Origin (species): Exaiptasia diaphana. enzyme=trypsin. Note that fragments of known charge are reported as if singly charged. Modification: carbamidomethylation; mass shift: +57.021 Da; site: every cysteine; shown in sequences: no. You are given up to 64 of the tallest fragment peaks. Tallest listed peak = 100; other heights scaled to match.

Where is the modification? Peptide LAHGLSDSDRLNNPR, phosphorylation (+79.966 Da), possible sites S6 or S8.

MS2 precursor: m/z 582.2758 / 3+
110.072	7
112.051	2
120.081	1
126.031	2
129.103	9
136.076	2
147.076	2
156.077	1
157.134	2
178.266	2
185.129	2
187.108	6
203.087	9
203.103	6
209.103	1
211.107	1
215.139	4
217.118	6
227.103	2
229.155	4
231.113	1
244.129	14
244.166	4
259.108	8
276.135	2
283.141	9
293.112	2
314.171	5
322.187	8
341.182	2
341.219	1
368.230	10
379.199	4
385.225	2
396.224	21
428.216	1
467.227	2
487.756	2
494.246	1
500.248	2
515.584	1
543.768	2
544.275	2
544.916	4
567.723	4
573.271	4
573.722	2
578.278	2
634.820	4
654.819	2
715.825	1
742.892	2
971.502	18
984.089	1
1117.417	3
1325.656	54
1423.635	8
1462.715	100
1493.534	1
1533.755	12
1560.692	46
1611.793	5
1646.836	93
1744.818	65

y_9++ at 543.768 and y_8 at 971.502 will fit S6 but will not fit S8. The modified residue is S6: LAHGLS[+79.9663]DSDRLNNPR.

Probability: 99%
Matched peaks:
110.072,imm. H
157.134,a_2
185.129,b_2
209.103,internal AH
322.187,b_3
385.225,y_6++
543.768,y_9++
578.278,y_10-H3PO4++
634.820,y_11-H3PO4++
971.502,y_8
1325.656,y_12-H3PO4
1423.635,y_12
1462.715,y_13-H3PO4
1533.755,y_14-H3PO4
1560.692,y_13
1744.818,precursor